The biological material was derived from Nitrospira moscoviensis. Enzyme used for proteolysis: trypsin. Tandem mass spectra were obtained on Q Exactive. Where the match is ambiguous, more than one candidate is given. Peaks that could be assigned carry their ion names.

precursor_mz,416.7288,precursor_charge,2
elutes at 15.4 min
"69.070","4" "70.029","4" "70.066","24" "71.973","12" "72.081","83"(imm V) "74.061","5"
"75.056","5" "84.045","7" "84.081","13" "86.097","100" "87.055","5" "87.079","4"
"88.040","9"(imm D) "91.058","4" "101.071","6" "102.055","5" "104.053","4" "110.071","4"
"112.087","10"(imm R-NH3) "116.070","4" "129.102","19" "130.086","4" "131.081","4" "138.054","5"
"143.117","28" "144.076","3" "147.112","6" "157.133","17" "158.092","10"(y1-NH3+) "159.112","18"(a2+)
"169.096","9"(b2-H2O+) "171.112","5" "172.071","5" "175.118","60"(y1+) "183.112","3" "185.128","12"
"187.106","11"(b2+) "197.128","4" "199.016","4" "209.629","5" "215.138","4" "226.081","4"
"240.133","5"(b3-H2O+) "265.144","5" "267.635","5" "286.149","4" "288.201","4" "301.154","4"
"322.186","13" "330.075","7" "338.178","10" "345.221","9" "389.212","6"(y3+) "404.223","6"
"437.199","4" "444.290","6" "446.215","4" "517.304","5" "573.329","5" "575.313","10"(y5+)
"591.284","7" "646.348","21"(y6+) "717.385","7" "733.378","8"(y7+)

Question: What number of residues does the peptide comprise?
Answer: Number of residues: 8.

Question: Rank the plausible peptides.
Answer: VSASVVDR
Chance of being right: 0.99

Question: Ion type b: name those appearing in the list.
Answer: b2.

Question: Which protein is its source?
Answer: Heme-binding protein (NITMOv2_0998, A0A0K2G927), residues 66 to 73.

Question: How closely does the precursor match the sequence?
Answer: Theory gives m/z 416.7298; the error is then -2.4 ppm.

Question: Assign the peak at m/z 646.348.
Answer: Identity of m/z 646.348: y6+ - the last 6 residues (ASVVDR), charge 1+.